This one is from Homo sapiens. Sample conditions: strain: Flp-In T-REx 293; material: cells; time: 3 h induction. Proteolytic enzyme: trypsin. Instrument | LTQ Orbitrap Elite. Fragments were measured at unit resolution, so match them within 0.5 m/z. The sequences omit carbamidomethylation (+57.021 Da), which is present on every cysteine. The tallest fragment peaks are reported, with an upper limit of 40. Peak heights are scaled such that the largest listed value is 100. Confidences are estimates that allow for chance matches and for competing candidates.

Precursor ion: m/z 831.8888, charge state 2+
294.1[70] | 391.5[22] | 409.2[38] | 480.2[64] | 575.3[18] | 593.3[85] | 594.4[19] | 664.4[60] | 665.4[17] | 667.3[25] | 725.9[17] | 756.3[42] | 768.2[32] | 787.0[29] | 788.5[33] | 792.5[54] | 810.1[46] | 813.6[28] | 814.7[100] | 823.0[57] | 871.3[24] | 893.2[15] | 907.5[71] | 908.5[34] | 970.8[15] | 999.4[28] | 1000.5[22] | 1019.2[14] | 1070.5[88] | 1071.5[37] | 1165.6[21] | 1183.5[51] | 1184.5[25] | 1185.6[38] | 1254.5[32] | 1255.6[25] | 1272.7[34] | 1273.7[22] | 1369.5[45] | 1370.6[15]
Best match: AGFDSDYDQALADIR[+6.0201]
Est. probability: 99%
Modified residues: a heavy SILAC label on R15 | Chemical formula: C65[13C]6H105N19O27 | Precursor mass error: +0.1 ppm | Backbone bonds with an ion: 11 of 14 | Measured neutral mass: 1661.763 Da
Labelled peaks: [(294.1, "y2"), (409.2, "y3"), (480.2, "y4"), (575.3, "b6-18 or y5-18"), (593.3, "y5"), (594.4, "y5 M+1"), (664.4, "y6"), (665.4, "y6 M+1"), (756.3, "b7"), (768.2, "y13(2+)"), (792.5, "y7"), (823.0, "parent-18(2+)"), (871.3, "b8"), (907.5, "y8"), (908.5, "y8 M+1"), (999.4, "b9"), (1000.5, "b9 M+1"), (1070.5, "y9"), (1071.5, "y9 M+1"), (1165.6, "b11-18"), (1183.5, "b11"), (1184.5, "b11 M+1"), (1185.6, "y10"), (1254.5, "b12"), (1255.6, "b12 M+1"), (1272.7, "y11"), (1273.7, "y11 M+1"), (1369.5, "b13"), (1370.6, "b13 M+1")]